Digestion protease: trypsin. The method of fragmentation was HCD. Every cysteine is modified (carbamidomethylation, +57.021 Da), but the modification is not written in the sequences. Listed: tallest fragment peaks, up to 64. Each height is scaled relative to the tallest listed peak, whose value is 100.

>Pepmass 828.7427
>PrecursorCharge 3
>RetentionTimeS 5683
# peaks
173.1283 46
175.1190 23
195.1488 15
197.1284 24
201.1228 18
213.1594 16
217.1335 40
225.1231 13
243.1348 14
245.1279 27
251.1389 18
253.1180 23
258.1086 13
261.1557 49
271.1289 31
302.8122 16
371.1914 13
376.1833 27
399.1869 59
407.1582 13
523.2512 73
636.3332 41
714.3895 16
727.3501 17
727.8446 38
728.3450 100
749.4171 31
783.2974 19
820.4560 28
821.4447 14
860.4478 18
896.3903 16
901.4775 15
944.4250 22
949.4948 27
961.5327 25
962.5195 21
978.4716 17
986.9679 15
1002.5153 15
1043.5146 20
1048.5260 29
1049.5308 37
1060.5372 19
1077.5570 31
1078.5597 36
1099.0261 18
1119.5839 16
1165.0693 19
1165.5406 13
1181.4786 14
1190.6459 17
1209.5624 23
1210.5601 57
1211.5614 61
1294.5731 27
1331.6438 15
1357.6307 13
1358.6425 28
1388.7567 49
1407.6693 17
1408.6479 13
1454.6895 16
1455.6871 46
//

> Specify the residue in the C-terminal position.
It is lysine (K).

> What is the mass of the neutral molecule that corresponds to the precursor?
2483.206 Da [(m/z − 1.00728) × 3].

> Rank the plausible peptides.
[+42.0106]-IDQLECDHQLIQEALIFDNK
Match probability: 85%
Alternatives: none

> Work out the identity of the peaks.
- 523.2512: y4
- 399.1869: b3
- 261.1557: y2
- 636.3332: y5
- 1078.5597: y9 13C
- 1077.5570: y9
- 749.4171: y6
- 271.1289: b2
- 820.4560: y7
- 376.1833: y3
- 949.4948: y8
- 1294.5731: b10
- 253.1180: b2-H2O
- 1043.5146: y17++
- 1165.0693: y19++
- 1060.5372: y9-NH3
- 1099.0261: y18-NH3++
- 1190.6459: y10
- 978.4716: y16-NH3++
- 1407.6693: b11
- 986.9679: y16++
- 1181.4786: b9
- 243.1348: a2
- 371.1914: a3

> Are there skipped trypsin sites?
Zero.

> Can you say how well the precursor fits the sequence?
By calculation the m/z is 828.7407, which means an error of +2.4 ppm.

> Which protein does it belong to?
Alpha-actinin-1 (Actn1, Q7TPR4), residues 685 to 704.

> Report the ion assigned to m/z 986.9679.
m/z 986.9679 represents y16++, namely the last 16 residues (ECDHQLIQEALIFDNK), charge 2+.